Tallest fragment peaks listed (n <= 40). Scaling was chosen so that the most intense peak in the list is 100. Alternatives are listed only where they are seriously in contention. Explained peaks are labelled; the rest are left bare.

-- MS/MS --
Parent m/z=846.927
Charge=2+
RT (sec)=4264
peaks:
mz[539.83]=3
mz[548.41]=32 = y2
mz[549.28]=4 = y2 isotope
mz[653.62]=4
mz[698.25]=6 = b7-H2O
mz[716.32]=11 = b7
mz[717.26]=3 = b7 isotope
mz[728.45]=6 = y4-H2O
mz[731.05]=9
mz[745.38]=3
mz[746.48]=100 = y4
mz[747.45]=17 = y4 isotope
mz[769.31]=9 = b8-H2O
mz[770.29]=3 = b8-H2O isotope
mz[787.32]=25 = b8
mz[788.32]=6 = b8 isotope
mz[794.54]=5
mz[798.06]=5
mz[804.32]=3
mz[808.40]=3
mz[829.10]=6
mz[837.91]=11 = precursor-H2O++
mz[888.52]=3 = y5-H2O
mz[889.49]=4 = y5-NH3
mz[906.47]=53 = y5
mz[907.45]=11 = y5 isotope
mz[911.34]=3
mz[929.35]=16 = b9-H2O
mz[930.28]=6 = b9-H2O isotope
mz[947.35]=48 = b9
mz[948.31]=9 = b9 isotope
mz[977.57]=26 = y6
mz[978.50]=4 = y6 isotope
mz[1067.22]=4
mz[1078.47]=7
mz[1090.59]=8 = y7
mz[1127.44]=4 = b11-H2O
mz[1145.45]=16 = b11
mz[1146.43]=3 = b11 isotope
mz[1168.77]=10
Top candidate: ADEASELAC[Carbamidomethyl]PTPK[TMTpro]
ID confidence: 99%
Mods: carbamidomethylation on C9 and a TMTpro tag on K13
Chemical formula: C65[13C]7H118N16[15N]2O26S
From protein: Fatty acid synthase (FASN, P49327)
Location: 2194-2206
Neutral mass: 1691.839 Da
Residues whose order the peaks leave open: A1-E6, P10-T11, P12-K13

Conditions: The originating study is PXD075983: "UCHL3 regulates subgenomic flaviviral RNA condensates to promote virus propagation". The biological source of the sample is Homo sapiens. Experimental condition: strain: HEK293; material: streptavidin pulldown of cell lysate; extract: biotinylated proteins (BASU proximity labelling, streptavidin enrichment); mixed conditions: ZIKV sfRNA-BoxB or control RNA motif, Zika virus or mock infection. Cleavage enzyme: trypsin. The instrument in this experiment was Q Exactive HF; ions were fragmented by CID. Fragment masses are of low resolution, good to about 0.5 m/z.